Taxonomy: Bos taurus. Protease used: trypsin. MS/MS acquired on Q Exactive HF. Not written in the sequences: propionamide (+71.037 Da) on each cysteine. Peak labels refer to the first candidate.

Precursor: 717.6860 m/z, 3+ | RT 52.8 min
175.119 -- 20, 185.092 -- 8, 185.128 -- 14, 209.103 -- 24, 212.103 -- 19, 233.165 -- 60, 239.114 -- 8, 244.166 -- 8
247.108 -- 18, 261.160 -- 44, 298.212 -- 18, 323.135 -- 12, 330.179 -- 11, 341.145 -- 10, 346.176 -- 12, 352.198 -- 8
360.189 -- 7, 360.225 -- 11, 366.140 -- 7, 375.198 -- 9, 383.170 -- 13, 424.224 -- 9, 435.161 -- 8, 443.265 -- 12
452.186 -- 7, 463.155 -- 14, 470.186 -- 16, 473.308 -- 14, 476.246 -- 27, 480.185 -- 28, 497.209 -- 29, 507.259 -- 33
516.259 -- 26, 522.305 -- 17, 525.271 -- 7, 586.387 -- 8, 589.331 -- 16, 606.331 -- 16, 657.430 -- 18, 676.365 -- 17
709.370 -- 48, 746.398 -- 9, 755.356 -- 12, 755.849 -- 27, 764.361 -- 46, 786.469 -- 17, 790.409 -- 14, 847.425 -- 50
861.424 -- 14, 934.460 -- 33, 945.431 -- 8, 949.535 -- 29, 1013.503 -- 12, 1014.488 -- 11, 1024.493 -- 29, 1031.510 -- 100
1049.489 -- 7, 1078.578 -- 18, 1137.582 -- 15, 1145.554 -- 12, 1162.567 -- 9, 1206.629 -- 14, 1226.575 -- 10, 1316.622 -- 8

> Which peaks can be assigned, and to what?
175.119 = y1+ +R, 375.198 = y3+ +AE, 476.246 = y4+ +T, 589.331 = y5+ +L, 676.365 = y6+ +S, 790.409 = y7+ +N, 847.425 = y8+ +G, 934.460 = y9+ +S, 1031.510 = y10+ +P, 516.259 = y10++, 1145.554 = y11+ +N, 1316.622 = y13+ +GN, 764.361 = y15++ +PN, 261.160 = b2+ +FL, 424.224 = b3+ +Y, 525.271 = b4+ +T, 1013.503 = y10-H2O+, 1014.488 = y10-NH3+, 755.356 = y15-H2O++, 755.849 = y15-NH3++, 507.259 = b4-H2O+, 606.331 = b5-H2O+, 233.165 = a2+, 185.092 = internal-PS, 212.103 = internal-PN, 383.170 = internal-PNGN, 497.209 = internal-PNGNN

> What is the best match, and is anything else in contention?
FLYTVPNGNNPSGNSLTAER
Certainty: 99%
Probably co-isolated: QTQEYEALLNVK/2 at m/z 718.37, with 360.225 = y3+, 473.308 = y4+, 657.430 = y6+, 786.469 = y7+, 949.535 = y8+, 1078.578 = y9+, 1206.629 = y10+